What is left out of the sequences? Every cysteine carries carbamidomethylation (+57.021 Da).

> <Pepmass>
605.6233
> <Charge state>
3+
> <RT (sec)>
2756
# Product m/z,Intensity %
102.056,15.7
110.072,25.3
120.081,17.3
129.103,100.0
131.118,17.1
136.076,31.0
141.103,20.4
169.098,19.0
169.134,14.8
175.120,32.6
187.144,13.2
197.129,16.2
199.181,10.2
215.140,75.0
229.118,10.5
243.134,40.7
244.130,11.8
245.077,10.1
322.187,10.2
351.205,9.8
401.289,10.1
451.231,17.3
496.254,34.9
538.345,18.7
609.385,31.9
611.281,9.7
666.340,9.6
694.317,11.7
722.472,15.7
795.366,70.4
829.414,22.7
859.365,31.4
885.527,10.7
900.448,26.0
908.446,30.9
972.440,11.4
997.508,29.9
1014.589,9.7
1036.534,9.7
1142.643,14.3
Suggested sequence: LEIDEDKITM[Oxidation]DSSFR
ID confidence: 99%
Modifications: oxidation on M10
Explained intensity: 42%
Source protein: Acyl carrier protein (acpP, A0A0B7GWF3)
Residues: 16-30
Ions assigned: [(175.12, "y1"), (322.19, "y2"), (496.25, "y4"), (611.28, "y5"), (859.37, "y7"), (972.44, "y8"), (243.13, "b2"), (694.32, "y6-CH4SO"), (795.37, "y7-CH4SO"), (908.45, "y8-CH4SO"), (215.14, "a2"), (102.06, "imm(E)"), (120.08, "imm(F)")]
Apparently also in the isolation window: LTPAYSVEGFK, 2+, precursor 606.32. Ions: y3 351.21, y7 829.41, y8 900.45, y9 997.51

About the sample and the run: The enzyme used for digestion was trypsin. The mass spectrometer was Q Exactive.